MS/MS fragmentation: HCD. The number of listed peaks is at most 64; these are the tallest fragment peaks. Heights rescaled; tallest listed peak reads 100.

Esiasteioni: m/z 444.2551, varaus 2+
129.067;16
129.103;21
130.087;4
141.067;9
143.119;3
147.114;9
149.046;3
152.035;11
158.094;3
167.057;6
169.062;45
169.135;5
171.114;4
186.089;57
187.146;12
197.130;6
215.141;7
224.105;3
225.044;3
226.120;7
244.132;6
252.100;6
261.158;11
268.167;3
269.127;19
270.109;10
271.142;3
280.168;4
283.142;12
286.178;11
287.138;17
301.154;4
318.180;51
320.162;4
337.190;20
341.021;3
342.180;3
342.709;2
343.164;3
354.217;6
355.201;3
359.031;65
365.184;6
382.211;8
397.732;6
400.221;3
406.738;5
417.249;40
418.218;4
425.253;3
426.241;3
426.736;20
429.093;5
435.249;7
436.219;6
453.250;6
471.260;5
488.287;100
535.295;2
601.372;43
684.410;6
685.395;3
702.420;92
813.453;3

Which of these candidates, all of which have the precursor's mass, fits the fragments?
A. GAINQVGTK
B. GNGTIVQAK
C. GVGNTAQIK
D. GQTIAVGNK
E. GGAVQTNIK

Chosen: D (GQTIAVGNK). b and y ions with a match: 2 for A, 1 for B, 1 for C, 11 for D and 3 for E.

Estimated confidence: very high
Annotation: 129.103 [y1-H2O+], 130.087 [y1-NH3+], 143.119 [internal AV-CO], 147.114 [y1+], 158.094 [a2+], 169.062 [b2-NH3+], 171.114 [internal AV], 186.089 [b2+], 187.146 [internal TI-CO], 197.130 [internal TI-H2O], 215.141 [internal TI], 244.132 [y2-NH3+], 261.158 [y2+], 268.167 [internal TIA-H2O], 269.127 [b3-H2O+], 270.109 [b3-NH3+], 271.142 [internal VGN], 286.178 [internal TIA], 287.138 [b3+], 301.154 [y3-NH3+], 318.180 [y3+], 342.180 [internal AVGN], 342.709 [y7-H2O++], 382.211 [b4-H2O+], 400.221 [b4+], 406.738 [y8-H2O++], 417.249 [y4+], 435.249 [p-H2O++], 453.250 [b5-H2O+], 471.260 [b5+], 488.287 [y5+], 601.372 [y6+], 684.410 [y7-H2O+], 685.395 [y7-NH3+], 702.420 [y7+], 813.453 [y8-NH3+]